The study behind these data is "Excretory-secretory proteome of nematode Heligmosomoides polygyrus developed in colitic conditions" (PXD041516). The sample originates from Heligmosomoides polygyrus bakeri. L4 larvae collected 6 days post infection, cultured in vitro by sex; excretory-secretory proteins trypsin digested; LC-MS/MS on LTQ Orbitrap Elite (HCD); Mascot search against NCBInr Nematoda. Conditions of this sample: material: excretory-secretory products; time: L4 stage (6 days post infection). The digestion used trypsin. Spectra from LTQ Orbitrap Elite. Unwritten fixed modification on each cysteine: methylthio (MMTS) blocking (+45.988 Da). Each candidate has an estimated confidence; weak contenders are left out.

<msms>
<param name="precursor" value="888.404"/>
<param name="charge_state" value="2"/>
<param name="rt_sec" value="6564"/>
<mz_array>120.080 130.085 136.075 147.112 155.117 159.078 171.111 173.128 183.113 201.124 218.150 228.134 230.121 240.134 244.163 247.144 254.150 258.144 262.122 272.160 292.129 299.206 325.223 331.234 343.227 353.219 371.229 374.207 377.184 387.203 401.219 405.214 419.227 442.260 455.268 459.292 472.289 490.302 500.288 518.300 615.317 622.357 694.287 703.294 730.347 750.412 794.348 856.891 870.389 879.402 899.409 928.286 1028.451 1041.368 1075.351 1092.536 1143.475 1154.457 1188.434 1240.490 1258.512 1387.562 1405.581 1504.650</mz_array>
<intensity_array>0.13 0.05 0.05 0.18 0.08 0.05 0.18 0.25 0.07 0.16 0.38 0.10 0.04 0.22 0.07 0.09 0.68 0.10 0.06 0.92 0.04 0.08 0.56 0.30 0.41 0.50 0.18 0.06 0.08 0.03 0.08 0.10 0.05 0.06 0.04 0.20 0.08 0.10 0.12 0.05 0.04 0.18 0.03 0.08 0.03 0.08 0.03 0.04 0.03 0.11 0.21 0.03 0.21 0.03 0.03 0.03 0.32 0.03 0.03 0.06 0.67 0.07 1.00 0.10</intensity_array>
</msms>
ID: LGTVFN[+0.9840]DECQYQLAK, probability 0.99
Formula: C77H118N18O26S2
Monoisotopic mass: 1774.7906 Da
Matched intensity: 78%
Bond coverage: 13 of 14
Residues whose order the peaks leave open: L1-G2
Labelled peaks:
m/z 147.112: y1
m/z 218.150: y2
m/z 331.234: y3
m/z 459.292: y4
m/z 622.357: y5
m/z 750.412: y6
m/z 899.409: y7
m/z 1028.451: y8
m/z 1143.475: y9
m/z 1258.512: y10
m/z 1405.581: y11
m/z 703.294: y11++
m/z 1504.650: y12
m/z 171.111: b2
m/z 272.160: b3
m/z 371.229: b4
m/z 518.300: b5
m/z 1154.457: b10
m/z 130.085: y1-NH3
m/z 201.124: y2-NH3
m/z 442.260: y4-NH3
m/z 1240.490: y10-H2O
m/z 1387.562: y11-H2O
m/z 694.287: y11-H2O++
m/z 794.348: y13-H2O++
m/z 254.150: b3-H2O
m/z 353.219: b4-H2O
m/z 500.288: b5-H2O
m/z 615.317: b6-H2O
m/z 730.347: b7-H2O
m/z 244.163: a3
m/z 490.302: a5
m/z 879.402: prec-H2O++
m/z 159.078: int. GT
m/z 240.134: int. GTV-H2O
m/z 247.144: int. VF
m/z 258.144: int. GTV
m/z 292.129: int. QY
m/z 405.214: int. YQL
m/z 120.080: imm F
m/z 136.075: imm Y